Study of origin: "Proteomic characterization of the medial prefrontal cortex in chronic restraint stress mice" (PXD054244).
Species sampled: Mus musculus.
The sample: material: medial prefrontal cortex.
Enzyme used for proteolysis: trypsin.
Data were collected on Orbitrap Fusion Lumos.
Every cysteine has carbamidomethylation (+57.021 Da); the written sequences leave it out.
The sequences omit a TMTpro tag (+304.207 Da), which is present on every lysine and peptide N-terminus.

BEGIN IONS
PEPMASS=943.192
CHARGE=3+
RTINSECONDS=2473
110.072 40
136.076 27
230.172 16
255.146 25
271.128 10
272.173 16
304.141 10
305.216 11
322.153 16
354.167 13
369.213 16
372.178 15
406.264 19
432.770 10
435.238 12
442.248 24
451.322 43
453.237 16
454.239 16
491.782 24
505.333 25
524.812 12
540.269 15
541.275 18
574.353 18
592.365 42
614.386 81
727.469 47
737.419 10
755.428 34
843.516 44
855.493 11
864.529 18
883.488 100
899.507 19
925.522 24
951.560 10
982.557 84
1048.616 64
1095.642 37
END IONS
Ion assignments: 451.32: y(1) +K; 614.39: y(2) +Y; 727.47: y(3) +L; 864.53: y(4) +H; 432.77: y(4)^2; 951.56: y(5) +S; 1048.62: y(6) +P; 524.81: y(6)^2; 406.26: b(1) +T; 505.33: b(2) +V; 592.37: b(3) +S; 755.43: b(4) +Y; 883.49: b(5) +Q; 982.56: b(6) +V; 1095.64: b(7) +I; 737.42: b(4)-H2O; 855.49: a(5); 304.14: internal-PSH-H2O; 322.15: internal-PSH; 435.24: internal-PSHL; 110.07: imm H; 136.08: imm Y; 305.22: cleaved tag
Call: TVSYQVIGEDNVAVPSHLYK
Confidence: very high
Modified residues: only the fixed ones | Elemental formula: C116[13C]14H205N27[15N]4O38 | Theoretical neutral mass: 2826.5413 Da | Share of listed intensity explained: 70% | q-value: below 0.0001 | Source protein: Nuclease EXOG, mitochondrial (Exog, Q8C163) | Residues: 211-230 | Neutral mass: 2826.554 Da